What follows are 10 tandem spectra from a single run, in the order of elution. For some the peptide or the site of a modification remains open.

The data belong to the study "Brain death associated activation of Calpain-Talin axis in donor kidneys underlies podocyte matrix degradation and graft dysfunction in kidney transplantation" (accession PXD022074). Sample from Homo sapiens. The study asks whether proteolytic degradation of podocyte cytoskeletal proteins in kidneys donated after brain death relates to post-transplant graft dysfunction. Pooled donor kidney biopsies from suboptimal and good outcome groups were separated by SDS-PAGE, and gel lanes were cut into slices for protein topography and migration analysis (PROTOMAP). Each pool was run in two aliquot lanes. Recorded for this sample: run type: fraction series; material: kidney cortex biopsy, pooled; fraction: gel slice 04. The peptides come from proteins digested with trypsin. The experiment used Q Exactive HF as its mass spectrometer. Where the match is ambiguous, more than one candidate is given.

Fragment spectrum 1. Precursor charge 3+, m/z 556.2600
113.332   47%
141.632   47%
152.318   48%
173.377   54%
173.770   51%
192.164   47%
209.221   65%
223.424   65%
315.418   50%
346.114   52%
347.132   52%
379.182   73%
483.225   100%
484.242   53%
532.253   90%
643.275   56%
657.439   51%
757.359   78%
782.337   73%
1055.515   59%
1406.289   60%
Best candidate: unidentified

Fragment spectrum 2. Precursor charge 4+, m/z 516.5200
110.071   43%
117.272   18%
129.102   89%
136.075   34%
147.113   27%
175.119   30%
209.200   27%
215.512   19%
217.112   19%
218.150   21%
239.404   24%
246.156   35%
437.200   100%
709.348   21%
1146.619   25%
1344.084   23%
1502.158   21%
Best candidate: none found

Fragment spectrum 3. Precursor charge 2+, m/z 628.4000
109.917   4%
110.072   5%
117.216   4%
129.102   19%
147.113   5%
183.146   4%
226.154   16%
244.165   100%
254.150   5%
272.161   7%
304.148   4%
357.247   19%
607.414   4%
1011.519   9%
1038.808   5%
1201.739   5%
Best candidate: KSLLGRPFLPK
Reliability: 80%
Alternative assignments: something else 20%
Fragment ions: 147.113 = y1; 244.165 = y2; 357.247 = y3; 129.102 = y1-H2O; 226.154 = y2-H2O

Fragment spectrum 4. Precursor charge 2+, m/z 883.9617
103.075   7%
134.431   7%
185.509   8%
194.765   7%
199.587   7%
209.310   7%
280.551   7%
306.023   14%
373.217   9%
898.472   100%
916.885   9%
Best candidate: GLSQNQQIPQNSVTPR
Reliability: 60%
Alternative assignments: something else 40%
Fragment ions: 373.217 = y3; 898.472 = y8

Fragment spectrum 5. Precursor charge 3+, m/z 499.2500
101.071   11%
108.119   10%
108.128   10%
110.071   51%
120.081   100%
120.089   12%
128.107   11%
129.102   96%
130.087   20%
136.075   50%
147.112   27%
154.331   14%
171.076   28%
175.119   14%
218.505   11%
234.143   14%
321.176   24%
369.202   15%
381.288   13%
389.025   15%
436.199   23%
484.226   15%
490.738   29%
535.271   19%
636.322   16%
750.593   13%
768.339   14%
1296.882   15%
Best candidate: none found

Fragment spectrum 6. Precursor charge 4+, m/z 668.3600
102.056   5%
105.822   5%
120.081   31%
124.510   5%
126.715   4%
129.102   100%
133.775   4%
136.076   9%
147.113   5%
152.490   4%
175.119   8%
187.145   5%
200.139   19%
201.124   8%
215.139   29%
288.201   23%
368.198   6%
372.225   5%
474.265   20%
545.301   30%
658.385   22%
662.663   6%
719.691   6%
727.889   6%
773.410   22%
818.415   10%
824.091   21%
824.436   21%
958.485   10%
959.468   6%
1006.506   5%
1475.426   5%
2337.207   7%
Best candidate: no peptide assigned

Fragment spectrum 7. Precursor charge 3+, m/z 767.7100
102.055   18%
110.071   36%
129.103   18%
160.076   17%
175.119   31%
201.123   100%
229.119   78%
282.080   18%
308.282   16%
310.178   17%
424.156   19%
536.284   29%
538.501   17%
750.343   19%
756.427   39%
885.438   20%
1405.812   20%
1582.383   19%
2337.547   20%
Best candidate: unknown

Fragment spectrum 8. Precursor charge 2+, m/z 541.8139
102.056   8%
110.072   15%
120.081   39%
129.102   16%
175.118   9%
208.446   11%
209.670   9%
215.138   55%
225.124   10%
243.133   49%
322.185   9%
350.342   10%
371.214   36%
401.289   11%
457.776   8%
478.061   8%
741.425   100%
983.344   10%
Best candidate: ELVPQDLIR
Reliability: 75%
Alternative assignments: something else 25%
Fragment ions: 175.118 = y1; 401.289 = y3; 741.425 = y6; 371.214 = y6^2+; 243.133 = b2; 225.124 = b2-H2O; 102.056 = a1; 215.138 = a2

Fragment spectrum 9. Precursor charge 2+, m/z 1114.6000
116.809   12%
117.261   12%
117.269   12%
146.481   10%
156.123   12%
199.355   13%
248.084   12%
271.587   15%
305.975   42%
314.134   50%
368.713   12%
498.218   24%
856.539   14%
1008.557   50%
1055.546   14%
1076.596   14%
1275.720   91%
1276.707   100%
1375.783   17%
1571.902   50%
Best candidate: no reliable match

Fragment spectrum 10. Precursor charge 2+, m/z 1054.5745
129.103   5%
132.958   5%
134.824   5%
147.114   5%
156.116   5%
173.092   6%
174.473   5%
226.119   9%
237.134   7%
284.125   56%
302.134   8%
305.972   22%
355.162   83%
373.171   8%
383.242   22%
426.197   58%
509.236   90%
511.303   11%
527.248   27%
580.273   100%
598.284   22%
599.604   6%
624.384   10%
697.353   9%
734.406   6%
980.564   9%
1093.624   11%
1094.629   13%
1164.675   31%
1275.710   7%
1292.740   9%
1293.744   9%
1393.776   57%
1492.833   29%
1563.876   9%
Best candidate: RALQAAIQQLAEAQPEATAK
Reliability: 75%
Alternative assignments: something else 25%
Fragment ions: 147.114 = y1; 980.564 = b9; 1164.675 = b11; 1293.744 = b12; 1492.833 = b14; 129.103 = y1-H2O; 1275.710 = b12-H2O